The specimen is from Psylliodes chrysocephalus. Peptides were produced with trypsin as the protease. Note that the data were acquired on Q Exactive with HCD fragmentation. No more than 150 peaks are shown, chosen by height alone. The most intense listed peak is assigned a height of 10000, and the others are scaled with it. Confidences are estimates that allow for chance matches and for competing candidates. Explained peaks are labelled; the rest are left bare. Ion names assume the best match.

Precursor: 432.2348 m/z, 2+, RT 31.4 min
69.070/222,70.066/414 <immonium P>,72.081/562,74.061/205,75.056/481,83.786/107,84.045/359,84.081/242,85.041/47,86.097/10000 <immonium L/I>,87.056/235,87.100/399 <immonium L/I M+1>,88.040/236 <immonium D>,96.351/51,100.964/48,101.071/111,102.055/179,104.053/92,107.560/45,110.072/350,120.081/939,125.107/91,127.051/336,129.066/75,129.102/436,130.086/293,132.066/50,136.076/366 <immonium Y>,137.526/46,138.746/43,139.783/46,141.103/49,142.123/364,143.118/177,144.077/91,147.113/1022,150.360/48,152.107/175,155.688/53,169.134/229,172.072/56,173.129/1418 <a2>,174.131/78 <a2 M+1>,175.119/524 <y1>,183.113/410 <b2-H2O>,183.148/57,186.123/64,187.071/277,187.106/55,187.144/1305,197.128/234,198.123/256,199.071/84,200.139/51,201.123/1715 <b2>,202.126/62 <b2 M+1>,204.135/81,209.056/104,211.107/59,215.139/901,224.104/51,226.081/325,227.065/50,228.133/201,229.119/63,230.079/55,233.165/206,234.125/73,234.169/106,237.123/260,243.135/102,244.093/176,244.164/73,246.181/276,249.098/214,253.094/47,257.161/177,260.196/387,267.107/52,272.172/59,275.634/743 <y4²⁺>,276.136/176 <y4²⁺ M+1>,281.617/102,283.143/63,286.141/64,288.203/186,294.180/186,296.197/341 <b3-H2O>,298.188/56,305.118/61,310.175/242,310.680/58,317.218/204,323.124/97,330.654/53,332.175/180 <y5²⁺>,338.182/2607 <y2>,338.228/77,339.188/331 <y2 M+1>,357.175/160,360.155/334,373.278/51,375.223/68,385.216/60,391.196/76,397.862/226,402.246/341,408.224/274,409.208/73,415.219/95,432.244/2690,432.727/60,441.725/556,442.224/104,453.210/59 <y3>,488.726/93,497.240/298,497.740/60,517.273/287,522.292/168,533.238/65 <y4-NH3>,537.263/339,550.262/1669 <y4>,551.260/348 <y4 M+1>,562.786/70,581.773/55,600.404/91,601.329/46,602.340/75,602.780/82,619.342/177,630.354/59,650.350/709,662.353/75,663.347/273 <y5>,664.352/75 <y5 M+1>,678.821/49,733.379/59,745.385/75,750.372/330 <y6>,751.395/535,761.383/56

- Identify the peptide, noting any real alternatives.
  {"ISIPDYR": "90%"}

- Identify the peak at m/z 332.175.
  The ion observed at m/z 332.175 is y5²⁺. It represents the last 5 residues (IPDYR), charge 2+.

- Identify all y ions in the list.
  y1, y2, y3, y4, y5 and y6.

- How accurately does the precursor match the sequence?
  The expected m/z is 432.2347, making the error +0.2 ppm.